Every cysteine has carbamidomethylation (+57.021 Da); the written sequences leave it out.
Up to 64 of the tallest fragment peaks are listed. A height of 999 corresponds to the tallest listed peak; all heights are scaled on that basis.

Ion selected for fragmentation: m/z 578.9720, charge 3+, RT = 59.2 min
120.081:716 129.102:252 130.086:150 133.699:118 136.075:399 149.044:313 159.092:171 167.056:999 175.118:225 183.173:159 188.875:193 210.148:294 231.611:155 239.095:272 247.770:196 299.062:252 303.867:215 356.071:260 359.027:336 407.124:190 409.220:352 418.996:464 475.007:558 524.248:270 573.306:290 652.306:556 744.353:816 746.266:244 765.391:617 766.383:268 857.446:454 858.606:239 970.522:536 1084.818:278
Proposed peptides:
  LSREEELLLQDFSR | 99%
Elemental formula: C75H123N21O26
Monoisotopic mass: 1733.8948 Da
Error: -0.4 ppm
Intensity explained: 38%
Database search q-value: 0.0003
From protein: Translocon-associated protein subunit gamma (RRG08_031571, A0AAE1B2W1)
Taxon: Elysia crispata
Neutral mass: 1733.894 Da
Residues whose order the peaks leave open: L1-E6, F12-S13
Interpreted peaks:
| m/z | ion |
|---|---|
| 120.081 | imm(F) |
| 175.118 | y1 |
| 409.220 | y3 |
| 524.248 | y4 |
| 652.306 | y5 |
| 744.353 | b6 |
| 765.391 | y6 |
| 857.446 | b7 |
| 970.522 | b8 |

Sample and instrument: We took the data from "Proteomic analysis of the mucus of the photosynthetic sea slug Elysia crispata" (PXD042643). Biological source: Elysia crispata. Recorded for this sample: material: mucus; time: adult. For digestion, trypsin was used. Mass spectrometer: Q Exactive. Fragmentation method: HCD.